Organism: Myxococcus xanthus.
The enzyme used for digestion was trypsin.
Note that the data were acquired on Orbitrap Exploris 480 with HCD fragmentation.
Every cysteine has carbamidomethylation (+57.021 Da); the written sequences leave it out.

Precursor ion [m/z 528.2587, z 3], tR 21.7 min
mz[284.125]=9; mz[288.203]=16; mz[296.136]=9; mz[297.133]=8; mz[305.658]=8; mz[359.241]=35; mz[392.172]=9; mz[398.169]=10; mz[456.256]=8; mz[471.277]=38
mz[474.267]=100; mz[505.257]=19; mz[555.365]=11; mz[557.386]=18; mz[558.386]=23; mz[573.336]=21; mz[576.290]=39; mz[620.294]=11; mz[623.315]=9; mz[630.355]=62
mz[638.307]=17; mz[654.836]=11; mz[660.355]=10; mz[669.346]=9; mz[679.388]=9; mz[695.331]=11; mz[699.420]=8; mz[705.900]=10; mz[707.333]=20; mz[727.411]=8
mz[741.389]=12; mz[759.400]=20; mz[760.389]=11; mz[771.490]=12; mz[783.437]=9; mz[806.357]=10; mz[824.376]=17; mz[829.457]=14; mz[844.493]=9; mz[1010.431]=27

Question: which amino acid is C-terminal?
Arginine, symbol R.

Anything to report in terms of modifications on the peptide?
Nope.

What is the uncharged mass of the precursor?
Neutral mass = 3 × (m/z − 1.00728) = 1581.754 Da.

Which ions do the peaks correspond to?
y2 +LR = 288.203; y3 +A = 359.241; y4 +D = 474.267; y5 +V = 573.336; y6 +G = 630.355; y7 +E = 759.400; b6 = 638.307; b7 +G = 695.331; b8 +E = 824.376; b10 +EG = 1010.431; y4-H2O = 456.256; y7-H2O = 741.389; b6-H2O = 620.294; b8-H2O = 806.357; int(GHT) = 296.136

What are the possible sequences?
GWGHTVGEEGVDALR (0.99)

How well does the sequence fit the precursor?
Expected m/z 528.2585; deviation +0.4 ppm.

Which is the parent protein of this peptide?
Transporter (HNV28_22370, A0A7Y4IKP9), residues 78 to 92; the same sequence is also encoded elsewhere (other genes: 1).

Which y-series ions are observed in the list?
y2, y3, y4, y5, y6 and y7.